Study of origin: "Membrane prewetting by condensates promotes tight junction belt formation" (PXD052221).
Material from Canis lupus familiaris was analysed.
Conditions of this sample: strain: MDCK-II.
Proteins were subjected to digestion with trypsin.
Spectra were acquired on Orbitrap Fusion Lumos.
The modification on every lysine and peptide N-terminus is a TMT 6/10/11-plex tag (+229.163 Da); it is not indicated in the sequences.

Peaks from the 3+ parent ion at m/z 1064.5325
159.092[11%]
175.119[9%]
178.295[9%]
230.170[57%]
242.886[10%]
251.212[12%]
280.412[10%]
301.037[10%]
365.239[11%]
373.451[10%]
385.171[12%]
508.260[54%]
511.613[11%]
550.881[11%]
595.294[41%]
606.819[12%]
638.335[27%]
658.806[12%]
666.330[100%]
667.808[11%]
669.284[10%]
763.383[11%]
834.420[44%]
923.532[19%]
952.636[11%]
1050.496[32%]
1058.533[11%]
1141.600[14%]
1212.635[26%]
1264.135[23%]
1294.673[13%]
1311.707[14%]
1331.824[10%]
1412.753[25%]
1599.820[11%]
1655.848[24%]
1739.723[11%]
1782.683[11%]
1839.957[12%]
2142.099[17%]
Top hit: YDSAPATDGSGTALGWTVAW[Dioxidation]KNNYR
Confidence in the match: good
Could also be: nothing close
Modified residues: dioxidation on W20 | Precursor error: +1.0 ppm | Bonds covered: 14 of 24 | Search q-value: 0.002 | Protein match: Streptavidin (P22629) | Precursor neutral mass: 3190.576 Da | Order not fixed by the main ion series: Y1-D2, T7-D8, G9-T12, A13-L14, G15-W16, K21-Y24
Fragment ions: 175.119 -> y1, 923.532 -> y5, 1141.600 -> y6, 1212.635 -> y7, 606.819 -> y7²⁺, 1311.707 -> y8, 1412.753 -> y9, 1655.848 -> y11, 1839.957 -> y13, 2142.099 -> y17, 508.260 -> b2, 595.294 -> b3, 666.330 -> b4, 763.383 -> b5, 834.420 -> b6, 1050.496 -> b8, 1294.673 -> y8-NH3, 365.239 -> a1, 638.335 -> a4, 1058.533 -> p-H2O³⁺, 385.171 -> int(PATD), 159.092 -> immonium W, 230.170 -> intact tag